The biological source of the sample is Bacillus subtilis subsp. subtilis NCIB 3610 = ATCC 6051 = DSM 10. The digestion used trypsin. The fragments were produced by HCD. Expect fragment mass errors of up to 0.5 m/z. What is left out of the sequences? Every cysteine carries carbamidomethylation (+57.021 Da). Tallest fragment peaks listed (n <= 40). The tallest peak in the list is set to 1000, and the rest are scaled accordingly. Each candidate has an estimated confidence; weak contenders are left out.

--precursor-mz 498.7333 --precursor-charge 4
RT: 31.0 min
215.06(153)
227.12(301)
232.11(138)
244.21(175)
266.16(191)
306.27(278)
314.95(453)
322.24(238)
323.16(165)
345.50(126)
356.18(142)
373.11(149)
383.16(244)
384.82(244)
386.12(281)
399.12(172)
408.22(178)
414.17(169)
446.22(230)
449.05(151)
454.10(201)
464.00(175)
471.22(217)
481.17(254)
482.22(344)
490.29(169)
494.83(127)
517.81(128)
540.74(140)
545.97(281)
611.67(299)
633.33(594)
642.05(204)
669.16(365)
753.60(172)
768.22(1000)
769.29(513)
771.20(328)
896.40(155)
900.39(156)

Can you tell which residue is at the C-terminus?
Residue: arginine (R).

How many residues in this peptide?
The peptide has 16 residues.

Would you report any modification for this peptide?
None.

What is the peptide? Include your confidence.
KDEPWDMGHKPGYEFR
Probability correct: 0.99

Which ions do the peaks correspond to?
244.21 -> b(2), 322.24 -> y(2), 356.18 -> b(3)-NH3, 373.11 -> b(3), 384.82 -> y(6)++, 386.12 -> b(6)++, 471.22 -> b(8)-H2O++, 545.97 -> y(9)++, 611.67 -> y(10)++, 669.16 -> y(11)++, 768.22 -> y(6), 769.29 -> y(6) 13C, 771.20 -> b(6) or b(13)++, 896.40 -> y(7), 900.39 -> b(15)-H2O++

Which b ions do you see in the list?
b2, b3 and b6.

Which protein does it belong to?
Toxin YqcG (yqcG, P45942), residues 467 to 482.

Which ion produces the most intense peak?
m/z: 768.22 | Ion: y(6) | Description: the last 6 residues (PGYEFR), charge 1+

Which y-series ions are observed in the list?
y2, y6, y7, y9, y10 and y11.